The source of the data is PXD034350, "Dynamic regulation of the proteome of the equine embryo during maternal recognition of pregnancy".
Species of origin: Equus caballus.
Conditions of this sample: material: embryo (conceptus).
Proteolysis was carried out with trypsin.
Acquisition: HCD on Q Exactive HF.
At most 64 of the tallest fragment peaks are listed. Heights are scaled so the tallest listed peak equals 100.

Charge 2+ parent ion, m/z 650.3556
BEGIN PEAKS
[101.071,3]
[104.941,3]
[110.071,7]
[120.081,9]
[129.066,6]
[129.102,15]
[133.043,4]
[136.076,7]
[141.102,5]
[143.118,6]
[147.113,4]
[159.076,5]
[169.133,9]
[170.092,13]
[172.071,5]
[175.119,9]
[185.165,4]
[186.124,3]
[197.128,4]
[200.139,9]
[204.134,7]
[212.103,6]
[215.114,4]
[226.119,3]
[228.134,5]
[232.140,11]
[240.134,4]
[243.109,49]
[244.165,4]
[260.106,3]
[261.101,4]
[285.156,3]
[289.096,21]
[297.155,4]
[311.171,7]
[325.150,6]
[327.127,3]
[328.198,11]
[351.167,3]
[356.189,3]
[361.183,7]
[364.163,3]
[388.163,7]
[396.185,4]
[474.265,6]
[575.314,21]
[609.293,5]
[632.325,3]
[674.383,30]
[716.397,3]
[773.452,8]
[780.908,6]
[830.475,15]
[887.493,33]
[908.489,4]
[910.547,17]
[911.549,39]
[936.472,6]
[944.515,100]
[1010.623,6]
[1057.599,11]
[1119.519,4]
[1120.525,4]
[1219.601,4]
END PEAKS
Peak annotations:
- 175.119: y1
- 361.183: y2
- 474.265: y3
- 575.314: y4
- 674.383: y5
- 773.452: y6
- 830.475: y7
- 887.493: y8
- 944.515: y9
- 1057.599: y10
- 129.066: b2
- 243.109: b3
- 356.189: b4
- 396.185: b5-NH3
- 609.293: b8-NH3
- 101.071: a2
- 215.114: a3
- 328.198: a4
- 172.071: int GN
- 200.139: int NL-CO
- 228.134: int NL
- 285.156: int GNL
Possible identities:
#1 AGNLGGGVVTIE[Carbamidomethyl]R (prob. 0.65)
#2 something unlisted (prob. 0.35)
Measured neutral mass: 1298.697 Da